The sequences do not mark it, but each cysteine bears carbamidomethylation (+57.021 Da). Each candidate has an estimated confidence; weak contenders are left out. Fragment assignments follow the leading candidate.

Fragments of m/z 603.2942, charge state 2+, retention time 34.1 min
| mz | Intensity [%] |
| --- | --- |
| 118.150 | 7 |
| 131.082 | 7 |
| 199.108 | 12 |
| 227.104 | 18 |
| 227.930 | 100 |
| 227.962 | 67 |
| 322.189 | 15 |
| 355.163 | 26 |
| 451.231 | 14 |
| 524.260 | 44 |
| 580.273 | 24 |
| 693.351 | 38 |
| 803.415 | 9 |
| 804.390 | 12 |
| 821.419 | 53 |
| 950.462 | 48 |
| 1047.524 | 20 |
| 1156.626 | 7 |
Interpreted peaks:
322.189 → y2+
451.231 → y3+
580.273 → y4+
693.351 → y5+
821.419 → y6+
950.462 → y7+
1047.524 → y8+
524.260 → y8++
803.415 → y6-H2O+
804.390 → y6-NH3+
131.082 → a2+
199.108 → PE-CO internal
227.104 → PE internal
355.163 → PEQ internal
Top hit: ASPEQLEEFR - very strong, 99%
Modifications: none
Calculated monoisotopic mass: 1204.5724 Da
Error: +1.2 ppm
Bond coverage: 7 of 9
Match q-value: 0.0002
Protein: Alpha-1-acid glycoprotein 1 (LOC101726398, A0AAX6QW93)
Protein's organism: Heterocephalus glaber
Residues the ladder does not order: A1-S2, F9-R10

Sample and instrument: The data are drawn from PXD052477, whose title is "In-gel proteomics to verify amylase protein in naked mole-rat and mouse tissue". The study covers Mus musculus and Heterocephalus glaber. Recorded for this sample: extract: in-gel tryptic digest. Enzyme used for proteolysis: trypsin. These are HCD spectra acquired on Orbitrap Exploris 480.